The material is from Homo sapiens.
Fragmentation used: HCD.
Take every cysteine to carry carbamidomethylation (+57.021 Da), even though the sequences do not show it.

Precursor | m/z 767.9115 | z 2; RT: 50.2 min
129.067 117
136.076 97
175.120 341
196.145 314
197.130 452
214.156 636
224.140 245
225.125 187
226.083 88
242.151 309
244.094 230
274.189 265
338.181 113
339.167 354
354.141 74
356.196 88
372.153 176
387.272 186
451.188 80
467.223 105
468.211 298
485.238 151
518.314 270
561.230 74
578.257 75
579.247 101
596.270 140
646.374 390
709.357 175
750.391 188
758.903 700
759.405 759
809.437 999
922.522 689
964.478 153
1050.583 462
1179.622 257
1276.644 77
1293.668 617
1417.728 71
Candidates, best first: {"QLNEQLYQMIVR": "confident, 99%"}
Chemical formula: C67H111N19O20S; Theoretical neutral mass: 1533.7973 Da; Protein's organism: Homo sapiens; Stretches of unproven order: Q1-L2
Interpreted peaks: 136.076 imm. Y; 175.120 y1; 214.156 a2; 224.140 b2-H2O; 225.125 b2-NH3; 226.083 internal-NE-H2O; 242.151 b2; 244.094 internal-NE; 274.189 y2; 338.181 b3-H2O; 339.167 b3-NH3; 354.141 internal-NEQ-H2O; 356.196 b3; 372.153 internal-NEQ; 387.272 y3; 467.223 b4-H2O; 468.211 b4-NH3; 485.238 b4; 518.314 y4; 596.270 b5-NH3; 646.374 y5; 709.357 b6-NH3; 758.903 prec-H2O++; 759.405 prec-H2O++ M+1; 809.437 y6; 922.522 y7; 1050.583 y8; 1179.622 y9; 1276.644 y10-NH3; 1293.668 y10